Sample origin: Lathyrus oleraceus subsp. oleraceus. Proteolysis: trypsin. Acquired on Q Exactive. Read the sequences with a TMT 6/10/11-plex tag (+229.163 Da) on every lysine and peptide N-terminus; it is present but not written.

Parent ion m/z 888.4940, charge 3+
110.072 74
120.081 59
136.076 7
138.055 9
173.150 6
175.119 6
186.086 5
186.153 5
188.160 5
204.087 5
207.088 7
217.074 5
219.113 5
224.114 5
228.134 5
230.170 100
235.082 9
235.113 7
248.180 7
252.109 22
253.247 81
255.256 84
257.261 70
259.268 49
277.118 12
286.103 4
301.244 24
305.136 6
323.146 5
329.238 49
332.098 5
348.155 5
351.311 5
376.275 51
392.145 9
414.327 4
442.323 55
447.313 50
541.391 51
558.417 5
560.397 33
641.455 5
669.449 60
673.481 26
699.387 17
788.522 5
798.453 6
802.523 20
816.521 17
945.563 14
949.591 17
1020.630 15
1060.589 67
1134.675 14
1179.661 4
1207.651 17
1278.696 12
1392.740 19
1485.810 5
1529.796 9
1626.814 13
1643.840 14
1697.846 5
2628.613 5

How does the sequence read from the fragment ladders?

From precursor m/z 888.4940 and charge 3+, the neutral mass comes to 2662.460 Da.

Take water plus a proton (19.018) as the start and read the y series from the C-terminus:
y1 376.275: +357.257 = K(+229.16)
y2 447.313: +71.038 = A
y3 560.397: +113.084 = L/I
y4 673.481: +113.084 = L/I
y5 802.523: +129.042 = E
y6 949.591: +147.068 = F
y7 1020.630: +71.039 = A
y8 1134.675: +114.045 = N
From the end of the y ladder to the whole peptide (MH+): 1528.79 = a gap of unknown composition

b series, read from the N-terminus, beginning at a proton (1.007):
b1 329.238: +328.231 = V with the terminal +229.16
b2 442.323: +113.085 = L/I
b3 541.391: +99.068 = V
b4 669.449: +128.058 = Q
b5 816.521: +147.072 = F
b6 945.563: +129.042 = E
b7 1060.589: +115.026 = D
b8 1207.651: +147.062 = F
b9 1278.696: +71.045 = A
b10 1392.740: +114.044 = N
b11 1529.796: +137.056 = H
b12 1643.840: +114.044 = N

Record: peptide VLVQFEDFANHNAFELLAK, matched; mass 2662.452 Da, calculated. The steps do not tell L from I, so the letters chosen there are not shown by the ladders.

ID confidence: 0.99
Marked peaks:
- 376.275: y1
- 447.313: y2
- 560.397: y3
- 673.481: y4
- 802.523: y5
- 949.591: y6
- 1020.630: y7
- 1134.675: y8
- 329.238: b1
- 442.323: b2
- 541.391: b3
- 669.449: b4
- 816.521: b5
- 945.563: b6
- 1060.589: b7
- 1207.651: b8
- 1278.696: b9
- 1392.740: b10
- 1529.796: b11
- 1643.840: b12
- 1626.814: b12-NH3
- 1697.846: b13-NH3
- 301.244: a1
- 414.327: a2
- 641.455: a4
- 788.522: a5
- 1179.661: a8
- 186.086: int AN
- 219.113: int FA
- 224.114: int NH-CO
- 228.134: int VQ
- 252.109: int NH
- 277.118: int FE
- 323.146: int ANH
- 348.155: int AFE
- 392.145: int FED
- 110.072: immonium H
- 120.081: immonium F
- 230.170: whole tag